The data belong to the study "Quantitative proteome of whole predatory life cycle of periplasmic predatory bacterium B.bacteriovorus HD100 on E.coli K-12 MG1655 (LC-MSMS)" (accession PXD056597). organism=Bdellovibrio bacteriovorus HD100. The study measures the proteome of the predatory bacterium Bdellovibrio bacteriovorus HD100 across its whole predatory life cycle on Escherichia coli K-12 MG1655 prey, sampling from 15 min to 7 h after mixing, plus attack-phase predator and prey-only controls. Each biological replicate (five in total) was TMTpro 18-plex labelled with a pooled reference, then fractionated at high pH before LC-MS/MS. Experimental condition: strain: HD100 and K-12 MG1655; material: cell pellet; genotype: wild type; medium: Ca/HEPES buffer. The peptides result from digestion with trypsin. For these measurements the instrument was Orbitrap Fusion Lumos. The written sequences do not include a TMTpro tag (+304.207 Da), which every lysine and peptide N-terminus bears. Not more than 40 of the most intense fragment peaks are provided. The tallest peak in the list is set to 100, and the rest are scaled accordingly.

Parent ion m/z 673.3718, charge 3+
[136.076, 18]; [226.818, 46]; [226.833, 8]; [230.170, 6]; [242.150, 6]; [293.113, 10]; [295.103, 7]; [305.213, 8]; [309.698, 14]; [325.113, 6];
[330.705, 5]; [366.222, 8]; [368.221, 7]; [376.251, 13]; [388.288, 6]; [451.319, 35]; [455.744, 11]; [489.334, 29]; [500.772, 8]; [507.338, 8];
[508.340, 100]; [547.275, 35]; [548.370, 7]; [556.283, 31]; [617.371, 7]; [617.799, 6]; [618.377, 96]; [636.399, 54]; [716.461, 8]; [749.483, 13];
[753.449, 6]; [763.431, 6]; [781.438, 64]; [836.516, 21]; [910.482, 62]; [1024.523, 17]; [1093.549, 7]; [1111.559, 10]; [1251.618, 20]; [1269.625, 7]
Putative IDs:
1. ALEYENSASLQGK - 99%
Theoretical neutral mass: 2017.0977 Da | Precursor error: -2.1 ppm | Share of listed intensity explained: 72% | Bond coverage: 12 of 12 | Protein: Solute-binding protein family 3/N-terminal domain-containing protein (Bd0689, Q6MPZ9) | Protein positions: 134-146 | Measured neutral mass: 2017.094 Da | Residues whose order the peaks leave open: none
Explained peaks: 508.340 y2; 618.377 b3; 781.438 b4; 910.482 b5; 636.399 y3; 451.319 y1; 489.334 b2; 836.516 y5; 1251.618 b9-H2O; 136.076 immonium Y; 1024.523 b6; 376.251 b1; 749.483 y4; 293.113 int(EY); 1111.559 b7; 305.213 intact tag; 1093.549 b7-H2O; 1269.625 b9; 763.431 b4-H2O; 753.449 a4; 242.150 int(LQ)